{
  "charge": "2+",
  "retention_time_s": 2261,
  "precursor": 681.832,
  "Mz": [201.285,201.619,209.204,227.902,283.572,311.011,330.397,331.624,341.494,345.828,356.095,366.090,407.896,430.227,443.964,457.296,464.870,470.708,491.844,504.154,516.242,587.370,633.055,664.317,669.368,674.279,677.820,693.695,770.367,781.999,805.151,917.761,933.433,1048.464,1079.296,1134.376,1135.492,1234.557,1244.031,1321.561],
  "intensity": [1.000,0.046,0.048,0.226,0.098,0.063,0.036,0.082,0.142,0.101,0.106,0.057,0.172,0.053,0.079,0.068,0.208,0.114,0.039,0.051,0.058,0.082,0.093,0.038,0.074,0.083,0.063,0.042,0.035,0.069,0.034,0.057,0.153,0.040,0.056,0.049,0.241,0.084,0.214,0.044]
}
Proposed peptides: {"KVSDYFEQ(+0.98)FAK": "85%"}
Chemical formula: C64H91N13O20
Backbone bonds with an ion: 5 of 10
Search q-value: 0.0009
Precursor neutral mass: 1361.649 Da
Peak labels: [(1135.492, "y9"), (933.433, "y7"), (1234.557, "y10"), (430.227, "b4"), (1048.464, "y8"), (770.367, "y6")]

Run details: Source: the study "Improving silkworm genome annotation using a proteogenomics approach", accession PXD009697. Source species: Bombyx mori. The proteins had been digested by trypsin. Note that the instrument was LTQ Orbitrap.